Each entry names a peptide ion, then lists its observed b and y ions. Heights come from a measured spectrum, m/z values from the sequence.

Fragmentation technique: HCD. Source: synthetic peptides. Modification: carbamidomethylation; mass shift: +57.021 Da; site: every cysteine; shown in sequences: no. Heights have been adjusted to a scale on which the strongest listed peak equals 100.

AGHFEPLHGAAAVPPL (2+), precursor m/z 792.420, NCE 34
229.155: 80 (y2)
266.125: 8 (b3)
326.207: 100 (y3)
413.193: 3 (b4)
445.219: 3 (b8++)
473.730: 8 (b9++)
509.249: 11 (b10++)
542.236: 10 (b5)
544.767: 15 (b11++)
580.286: 7 (b12++)
629.820: 1 (b13++)
639.289: 2 (b6)
752.373: 6 (b7)
889.432: 6 (b8)
946.453: 3 (b9)
1017.490: 4 (b10)
1088.527: 7 (b11)
1159.564: 13 (b12)
1258.633: 9 (b13)

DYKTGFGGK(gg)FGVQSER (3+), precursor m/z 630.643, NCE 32
175.119: 12 (y1)
279.098: 3 (b2)
304.162: 4 (y2)
391.194: 20 (y3)
407.193: 3 (b3)
411.709: 4 (y7++)
508.240: 6 (b4)
519.252: 40 (y4)
532.778: 6 (y8++)
561.289: 7 (y9++)
589.799: 3 (y10++)
618.321: 17 (y5)
663.333: 6 (y11++)
675.342: 100 (y6)
691.844: 4 (y12++)
712.330: 6 (b6)
742.368: 12 (y13++)
769.352: 4 (b7)
806.416: 14 (y14++)
822.410: 90 (y7)
1064.548: 4 (y8)
1068.511: 4 (b9)
1121.570: 4 (y9)
1178.591: 4 (y10)

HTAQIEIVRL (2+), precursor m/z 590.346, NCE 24
132.102: 3 (y1)
239.114: 70 (b2)
288.203: 5 (y2)
310.151: 9 (b3)
387.271: 5 (y3)
438.210: 11 (b4)
500.355: 10 (y4)
524.799: 21 (b9++)
551.294: 9 (b5)
629.398: 17 (y5)
680.336: 8 (b6)
742.482: 16 (y6)
793.420: 3 (b7)
870.541: 20 (y7)
892.489: 5 (b8)
941.578: 100 (y8)
1042.625: 59 (y9)

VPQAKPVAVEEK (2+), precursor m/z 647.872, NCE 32
147.113: 12 (y1)
197.128: 9 (b2)
276.155: 14 (y2)
325.187: 7 (b3)
396.224: 10 (b4)
405.198: 6 (y3)
504.266: 3 (y4)
510.298: 2 (b10++)
524.319: 10 (b5)
549.811: 6 (y10++)
575.304: 5 (y5)
598.338: 100 (y11++)
621.372: 1 (b6)
720.440: 2 (b7)
771.425: 42 (y7)
791.477: 4 (b8)
890.546: 3 (b9)
899.520: 11 (y8)
970.557: 19 (y9)
1019.588: 4 (b10)
1098.615: 8 (y10)
1148.631: 2 (b11)
1195.668: 2 (y11)

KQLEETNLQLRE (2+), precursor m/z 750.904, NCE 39
148.060: 2 (y1)
257.161: 34 (b2)
304.162: 23 (y2)
370.245: 17 (b3)
417.246: 23 (y3)
499.287: 4 (b4)
545.304: 23 (y4)
658.388: 26 (y5)
772.431: 26 (y6)
843.421: 2 (b7)
873.479: 72 (y7)
1002.521: 72 (y8)
1131.564: 72 (y9)
1244.648: 100 (y10)
1372.707: 21 (y11)

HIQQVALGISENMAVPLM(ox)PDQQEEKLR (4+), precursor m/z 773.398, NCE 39
175.119: 58 (y1)
251.150: 24 (b2)
288.203: 10 (y2)
303.672: 11 (b5++)
339.190: 12 (b6++)
379.209: 12 (b3)
395.732: 6 (b7++)
416.298: 13 (y3)
424.243: 8 (b8++)
507.267: 37 (b4)
524.301: 5 (b10++)
545.341: 11 (y4)
571.794: 21 (y9++)
606.336: 38 (b5)
645.311: 12 (y10++)
674.383: 9 (y5)
677.373: 50 (b6)
711.364: 3 (b13++)
750.380: 18 (y12++)
790.457: 23 (b7)
799.914: 7 (y13++)
802.442: 10 (y6)
835.433: 4 (y14++)
847.478: 47 (b8)
930.500: 32 (y7)
960.562: 10 (b9)
1045.527: 10 (y8)
1142.580: 100 (y9)
1289.615: 6 (y10)
1499.752: 8 (y12)

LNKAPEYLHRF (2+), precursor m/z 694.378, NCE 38
166.086: 11 (y1)
228.134: 14 (b2)
322.187: 7 (y2)
356.229: 3 (b3)
427.266: 23 (b4)
459.246: 7 (y3)
481.248: 8 (y7++)
516.767: 2 (y8++)
572.330: 7 (y4)
735.394: 17 (y5)
864.436: 5 (y6)
961.489: 100 (y7)
1032.526: 30 (y8)
1160.621: 6 (y9)

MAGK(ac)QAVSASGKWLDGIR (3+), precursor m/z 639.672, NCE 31
175.119: 11 (y1)
203.085: 30 (b2)
345.224: 51 (y3)
460.251: 10 (y4)
551.804: 8 (y10++)
573.336: 11 (y5)
595.320: 38 (y11++)
644.854: 42 (y12++)
680.373: 64 (y13++)
744.402: 49 (y14++)
759.415: 34 (y6)
829.455: 25 (y15++)
857.965: 100 (y16++)
893.484: 53 (y17++)
944.531: 10 (y8)
1031.563: 13 (y9)
1102.600: 28 (y10)
1189.632: 43 (y11)
1288.701: 22 (y12)

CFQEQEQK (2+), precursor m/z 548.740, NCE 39
147.113: 100 (y1)
275.171: 79 (y2)
308.106: 89 (b2)
404.214: 41 (y3)
436.165: 67 (b3)
532.273: 42 (y4)
565.208: 23 (b4)
661.315: 91 (y5)
693.266: 5 (b5)
789.374: 64 (y6)
936.442: 36 (y7)